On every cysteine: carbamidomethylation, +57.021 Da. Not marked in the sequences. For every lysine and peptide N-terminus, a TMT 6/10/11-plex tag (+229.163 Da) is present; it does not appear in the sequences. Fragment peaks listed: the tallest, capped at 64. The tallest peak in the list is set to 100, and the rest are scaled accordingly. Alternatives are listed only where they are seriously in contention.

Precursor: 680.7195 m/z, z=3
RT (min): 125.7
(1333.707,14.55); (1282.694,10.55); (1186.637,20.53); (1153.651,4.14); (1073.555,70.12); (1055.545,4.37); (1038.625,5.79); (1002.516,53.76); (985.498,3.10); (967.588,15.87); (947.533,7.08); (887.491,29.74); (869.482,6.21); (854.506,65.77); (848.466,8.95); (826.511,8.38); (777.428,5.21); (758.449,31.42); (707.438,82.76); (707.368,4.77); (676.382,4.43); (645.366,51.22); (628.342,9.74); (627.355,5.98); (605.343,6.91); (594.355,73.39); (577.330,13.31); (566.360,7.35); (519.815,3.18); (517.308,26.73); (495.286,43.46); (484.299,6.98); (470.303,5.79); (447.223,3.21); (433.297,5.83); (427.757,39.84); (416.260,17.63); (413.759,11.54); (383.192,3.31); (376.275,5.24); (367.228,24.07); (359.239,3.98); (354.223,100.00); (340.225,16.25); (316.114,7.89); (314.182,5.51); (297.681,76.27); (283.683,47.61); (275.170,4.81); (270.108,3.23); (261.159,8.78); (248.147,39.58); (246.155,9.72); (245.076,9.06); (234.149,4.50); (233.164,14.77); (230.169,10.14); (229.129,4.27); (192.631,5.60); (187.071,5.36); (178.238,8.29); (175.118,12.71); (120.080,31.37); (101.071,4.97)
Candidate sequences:
1. HQVLFIADEIQTGLAR (confident)
Modified residues: only the fixed ones
Elemental formula: C89[13C]4H151N24[15N]O26
Mass error: +0.0 ppm
Matched intensity: 87%
Protein's organism: Felis catus
Peaks accounted for:
(1333.707,14.55) y12; (1282.694,10.55) b9; (1186.637,20.53) y11; (1153.651,4.14) b8; (1073.555,70.12) y10; (1055.545,4.37) y10-H2O; (1038.625,5.79) b7; (1002.516,53.76) y9; (985.498,3.10) y9-NH3; (967.588,15.87) b6; (947.533,7.08) ?; (887.491,29.74) y8; (869.482,6.21) y8-H2O; (854.506,65.77) b5; (848.466,8.95) ?; (826.511,8.38) a5; (777.428,5.21) ?; (758.449,31.42) y7; (707.438,82.76) b4; (707.368,4.77) ?; (676.382,4.43) ?; (645.366,51.22) y6; (628.342,9.74) y6-NH3; (627.355,5.98) y6-H2O; (605.343,6.91) ?; (594.355,73.39) b3; (577.330,13.31) b8++; (566.360,7.35) a3; (519.815,3.18) b7++; (517.308,26.73) y5; (495.286,43.46) b2; (484.299,6.98) b6++; (470.303,5.79) ?; (447.223,3.21) int FIAD; (433.297,5.83) ?; (427.757,39.84) b5++; (416.260,17.63) y4; (413.759,11.54) ?; (383.192,3.31) ?; (376.275,5.24) ?; (367.228,24.07) b1; (359.239,3.98) y3; (354.223,100.00) b4++; (340.225,16.25) ?; (316.114,7.89) int ADE; (314.182,5.51) y6-H2O++; (297.681,76.27) b3++; (283.683,47.61) ?; (275.170,4.81) ?; (270.108,3.23) ?; (261.159,8.78) int LF; (248.147,39.58) b2++; (246.155,9.72) y2; (245.076,9.06) int DE; (234.149,4.50) ?; (233.164,14.77) int LF-CO; (230.169,10.14) intact tag; (229.129,4.27) y2-NH3; (192.631,5.60) ?; (187.071,5.36) int AD; (178.238,8.29) ?; (175.118,12.71) y1; (120.080,31.37) F immonium; (101.071,4.97) Q immonium

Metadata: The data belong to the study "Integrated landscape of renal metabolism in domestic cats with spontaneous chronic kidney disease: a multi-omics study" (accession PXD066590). Organism: Felis catus. The study profiles metabolic reprogramming in the kidneys of domestic cats with spontaneous chronic kidney disease, comparing healthy controls, early-stage (IRIS 1/2) and late-stage (IRIS 3/4) CKD. Renal cortex and medulla proteomes were measured with TMT 6-plex multiplexing, with pooled reference channels in every set, alongside serum metabolomics and tissue RNA-seq. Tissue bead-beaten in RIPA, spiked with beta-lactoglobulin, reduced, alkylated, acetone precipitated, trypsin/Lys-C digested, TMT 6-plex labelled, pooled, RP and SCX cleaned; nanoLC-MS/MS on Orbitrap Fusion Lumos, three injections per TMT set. Sample conditions: material: kidney cortex. Proteins were digested with trypsin. Spectra were acquired on Orbitrap Fusion Lumos.